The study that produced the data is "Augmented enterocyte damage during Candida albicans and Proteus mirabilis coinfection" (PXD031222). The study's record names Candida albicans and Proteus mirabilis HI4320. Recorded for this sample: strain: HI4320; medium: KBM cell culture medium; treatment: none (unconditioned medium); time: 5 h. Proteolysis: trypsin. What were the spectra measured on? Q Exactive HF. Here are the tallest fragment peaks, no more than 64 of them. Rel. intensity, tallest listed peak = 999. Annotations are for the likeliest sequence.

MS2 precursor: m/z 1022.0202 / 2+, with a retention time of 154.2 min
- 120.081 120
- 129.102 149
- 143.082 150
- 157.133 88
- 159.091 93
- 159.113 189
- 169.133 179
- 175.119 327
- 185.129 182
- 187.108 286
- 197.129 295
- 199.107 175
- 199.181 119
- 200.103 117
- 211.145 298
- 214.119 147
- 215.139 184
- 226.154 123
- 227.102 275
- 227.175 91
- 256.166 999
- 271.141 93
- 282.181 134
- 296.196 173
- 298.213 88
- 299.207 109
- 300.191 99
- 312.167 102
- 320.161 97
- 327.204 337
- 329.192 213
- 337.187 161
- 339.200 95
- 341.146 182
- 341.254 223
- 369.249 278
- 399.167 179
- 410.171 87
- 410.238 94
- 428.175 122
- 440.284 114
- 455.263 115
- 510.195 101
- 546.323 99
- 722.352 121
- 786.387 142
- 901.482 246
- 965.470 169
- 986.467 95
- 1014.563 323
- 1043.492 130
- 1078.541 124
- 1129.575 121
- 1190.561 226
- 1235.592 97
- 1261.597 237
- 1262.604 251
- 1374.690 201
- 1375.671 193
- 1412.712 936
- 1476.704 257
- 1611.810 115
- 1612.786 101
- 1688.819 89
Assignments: 120.081 = immonium F; 175.119 = y1; 226.154 = b2; 298.213 = int. ILA; 312.167 = y3-NH3; 327.204 = a3; 329.192 = y3; 337.187 = b3-H2O; 341.146 = int. PEN; 428.175 = int. PENS; 786.387 = y6; 986.467 = y8; 1043.492 = y9; 1190.561 = y10; 1261.597 = y11; 1262.604 = y11 iso1; 1374.690 = y12; 1688.819 = y15
Interpretation: KPENSILAFGAEYFFPGR [confident]
Modifications: none
Molecular formula: C97H139N23O26
Calculated mass: 2042.0262 Da
Error: -0.2 ppm
Explained intensity: 26%
Precursor neutral mass: 2042.026 Da
Order not shown by the fragments: K1-P2, N4-I6, A11-E12, Y13-F15, P16-G17